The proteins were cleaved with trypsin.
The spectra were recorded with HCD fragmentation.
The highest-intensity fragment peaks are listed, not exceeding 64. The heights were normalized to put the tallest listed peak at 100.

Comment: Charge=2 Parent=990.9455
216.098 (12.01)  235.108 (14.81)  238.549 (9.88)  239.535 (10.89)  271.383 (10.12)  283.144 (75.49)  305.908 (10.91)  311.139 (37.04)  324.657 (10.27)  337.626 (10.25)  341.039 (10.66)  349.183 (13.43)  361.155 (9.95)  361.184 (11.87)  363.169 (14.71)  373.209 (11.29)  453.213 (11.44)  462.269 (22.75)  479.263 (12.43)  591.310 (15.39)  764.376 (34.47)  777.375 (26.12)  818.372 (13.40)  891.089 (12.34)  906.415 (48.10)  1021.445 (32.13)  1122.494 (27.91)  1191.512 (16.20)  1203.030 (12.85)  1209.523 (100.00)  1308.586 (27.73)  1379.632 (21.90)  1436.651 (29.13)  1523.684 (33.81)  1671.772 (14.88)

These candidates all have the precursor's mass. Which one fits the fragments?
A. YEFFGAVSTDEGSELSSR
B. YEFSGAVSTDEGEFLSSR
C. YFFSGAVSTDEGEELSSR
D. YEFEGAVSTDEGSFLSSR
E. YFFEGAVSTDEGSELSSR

Answer: C

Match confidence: 99%
Fragment annotation: 349.183 -> y3 +SSR, 462.269 -> y4 +L, 591.310 -> y5 +E, 777.375 -> y7 +GE, 906.415 -> y8 +E, 1021.445 -> y9 +D, 1122.494 -> y10 +T, 1209.523 -> y11 +S, 1308.586 -> y12 +V, 1379.632 -> y13 +A, 1436.651 -> y14 +G, 1523.684 -> y15 +S, 311.139 -> b2 +YF, 1191.512 -> y11-H2O, 283.144 -> a2, 216.098 -> int(SGA), 235.108 -> int(FS), 363.169 -> int(FSGA)